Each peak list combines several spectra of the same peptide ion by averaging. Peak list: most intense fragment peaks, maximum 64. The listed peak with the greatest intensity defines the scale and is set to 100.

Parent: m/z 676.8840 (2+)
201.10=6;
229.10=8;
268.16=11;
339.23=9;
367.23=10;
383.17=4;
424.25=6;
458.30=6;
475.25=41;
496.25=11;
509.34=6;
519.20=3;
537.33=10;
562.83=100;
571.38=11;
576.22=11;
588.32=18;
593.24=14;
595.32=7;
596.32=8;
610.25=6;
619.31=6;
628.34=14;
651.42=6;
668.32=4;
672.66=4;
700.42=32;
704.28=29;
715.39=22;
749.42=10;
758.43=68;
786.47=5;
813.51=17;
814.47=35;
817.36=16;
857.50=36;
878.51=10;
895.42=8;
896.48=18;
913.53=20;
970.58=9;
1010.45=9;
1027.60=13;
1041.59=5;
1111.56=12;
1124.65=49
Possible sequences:
- PMPGLVGLIPSGSK 0.99
Elemental formula: C61H105N15O17S; Share of listed intensity explained: 57%
Explained peaks:
475.25: y5+
588.32: y6+
758.43: y8+
857.50: y9+
970.58: y10+
1027.60: y11+
1124.65: y12+
562.83: y12++
628.34: y13++
229.10: b2+
383.17: b4+
496.25: b5+
595.32: b6+
878.51: b9+
201.10: a2+
268.16: int. PGL
367.23: int. PGLV
424.25: int. PGLVG
537.33: int. PGLVGL

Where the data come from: Biological source: Zea mays. Note that fragmentation was by CID.